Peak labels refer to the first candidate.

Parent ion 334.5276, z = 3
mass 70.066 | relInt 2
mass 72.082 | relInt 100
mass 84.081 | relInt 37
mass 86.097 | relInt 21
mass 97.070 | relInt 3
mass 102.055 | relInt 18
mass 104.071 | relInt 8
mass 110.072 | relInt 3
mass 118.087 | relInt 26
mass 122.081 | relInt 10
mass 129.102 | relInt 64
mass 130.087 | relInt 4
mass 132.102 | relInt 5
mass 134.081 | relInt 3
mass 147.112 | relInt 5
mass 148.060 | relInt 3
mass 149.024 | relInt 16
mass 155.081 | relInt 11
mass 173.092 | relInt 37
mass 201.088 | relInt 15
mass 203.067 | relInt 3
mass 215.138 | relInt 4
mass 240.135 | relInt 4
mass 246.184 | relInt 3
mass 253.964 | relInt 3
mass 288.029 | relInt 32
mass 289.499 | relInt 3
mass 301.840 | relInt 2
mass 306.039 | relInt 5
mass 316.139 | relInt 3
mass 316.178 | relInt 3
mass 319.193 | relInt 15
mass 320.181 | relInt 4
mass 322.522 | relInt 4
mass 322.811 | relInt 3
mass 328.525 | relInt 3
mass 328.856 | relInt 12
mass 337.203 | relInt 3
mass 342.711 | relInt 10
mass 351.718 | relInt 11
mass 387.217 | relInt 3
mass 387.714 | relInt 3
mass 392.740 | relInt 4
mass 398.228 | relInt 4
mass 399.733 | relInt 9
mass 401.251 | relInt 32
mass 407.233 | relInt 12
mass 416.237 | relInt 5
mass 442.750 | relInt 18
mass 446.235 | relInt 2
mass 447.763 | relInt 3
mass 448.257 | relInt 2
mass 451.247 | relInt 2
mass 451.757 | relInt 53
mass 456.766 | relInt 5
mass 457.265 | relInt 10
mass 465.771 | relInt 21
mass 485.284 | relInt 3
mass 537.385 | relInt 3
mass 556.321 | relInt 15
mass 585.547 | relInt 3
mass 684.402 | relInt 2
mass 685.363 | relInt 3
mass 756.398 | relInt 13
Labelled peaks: 72.082 imm(V), 84.081 imm(K-NH3), 102.055 imm(E), 118.087 y(1), 173.092 a(2), 201.088 b(2), 246.184 y(2), 328.525 p-H2O^3, 328.856 p-NH3^3, 337.203 y(6)^2, 392.740 y(7)-NH3^2, 401.251 y(7)^2, 442.750 b(8)^2, 456.766 y(8)-H2O^2, 457.265 y(8)-NH3^2, 465.771 y(8)^2, 485.284 b(4), 556.321 b(5), 756.398 b(7)
Suggested sequence: AEKRAAEKV
Probability correct: 90%
Other possibilities: none
Formula: C42H76N14O14
Theoretical neutral mass: 1000.5665 Da
Precursor error: -5.6 ppm
Share of listed intensity explained: 50%
Bonds covered: 7 of 8
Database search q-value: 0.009
Order taken from the database: A6-E7

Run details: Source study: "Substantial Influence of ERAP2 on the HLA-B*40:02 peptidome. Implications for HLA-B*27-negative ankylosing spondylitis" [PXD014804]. The sample comes from Homo sapiens. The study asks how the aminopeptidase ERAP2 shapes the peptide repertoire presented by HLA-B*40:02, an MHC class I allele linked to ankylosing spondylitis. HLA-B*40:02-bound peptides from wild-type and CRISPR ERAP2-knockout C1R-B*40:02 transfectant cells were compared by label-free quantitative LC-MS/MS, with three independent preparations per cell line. Experimental condition: strain: HMy2.C1R transfected with HLA-B*40:02; material: B lymphoblastoid cells; extract: HLA class I-bound peptides (W6/32 immunoaffinity, acid elution). The peptides went into the measurement without being digested by a protease. Instrument and fragmentation method: Q Exactive, HCD.